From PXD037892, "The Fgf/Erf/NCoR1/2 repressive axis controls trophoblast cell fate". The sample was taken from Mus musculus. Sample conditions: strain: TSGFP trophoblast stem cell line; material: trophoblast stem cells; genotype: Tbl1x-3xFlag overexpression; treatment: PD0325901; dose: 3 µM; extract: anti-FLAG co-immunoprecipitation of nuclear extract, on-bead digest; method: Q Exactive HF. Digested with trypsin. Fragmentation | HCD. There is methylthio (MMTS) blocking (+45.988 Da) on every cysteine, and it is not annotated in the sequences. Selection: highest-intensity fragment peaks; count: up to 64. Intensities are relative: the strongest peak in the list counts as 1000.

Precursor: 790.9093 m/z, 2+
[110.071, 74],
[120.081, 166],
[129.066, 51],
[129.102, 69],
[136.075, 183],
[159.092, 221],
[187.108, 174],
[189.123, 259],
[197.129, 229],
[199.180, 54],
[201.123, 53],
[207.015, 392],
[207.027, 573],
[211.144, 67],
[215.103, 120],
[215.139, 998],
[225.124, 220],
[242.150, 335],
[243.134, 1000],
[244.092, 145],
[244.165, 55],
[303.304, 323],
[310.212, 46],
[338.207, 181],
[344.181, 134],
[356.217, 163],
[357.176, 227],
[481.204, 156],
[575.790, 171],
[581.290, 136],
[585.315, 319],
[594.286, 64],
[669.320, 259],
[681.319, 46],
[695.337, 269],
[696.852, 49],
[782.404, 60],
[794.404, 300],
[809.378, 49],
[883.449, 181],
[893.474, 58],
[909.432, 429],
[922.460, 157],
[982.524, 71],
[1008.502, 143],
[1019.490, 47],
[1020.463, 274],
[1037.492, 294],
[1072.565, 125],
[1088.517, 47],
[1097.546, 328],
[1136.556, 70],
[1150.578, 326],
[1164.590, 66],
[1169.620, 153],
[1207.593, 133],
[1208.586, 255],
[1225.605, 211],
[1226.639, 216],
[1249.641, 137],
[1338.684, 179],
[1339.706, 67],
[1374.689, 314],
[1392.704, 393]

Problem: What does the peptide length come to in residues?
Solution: Its length is 14 residues.

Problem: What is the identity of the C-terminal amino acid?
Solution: The residue is alanine (A).

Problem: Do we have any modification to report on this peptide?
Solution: Nope.

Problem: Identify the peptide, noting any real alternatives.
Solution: EIIQDVTLHDLDVA (secure, 99%)

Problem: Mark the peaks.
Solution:
  110.071 imm H
  187.108 DV-CO internal
  189.123 y2
  201.123 VT internal
  215.103 DV internal
  215.139 a2
  225.124 b2-H2O
  242.150 IQ internal
  243.134 b2
  244.092 QD internal
  338.207 b3-H2O
  356.217 b3
  357.176 IQD internal
  481.204 HDLD internal
  581.290 b5-H2O
  669.320 y6
  696.852 b12²⁺
  782.404 y7
  883.449 y8
  982.524 y9
  1097.546 y10
  1164.590 b10
  1207.593 y11-H2O
  1208.586 y11-NH3
  1225.605 y11
  1338.684 y12
  1374.689 b12-H2O
  1392.704 b12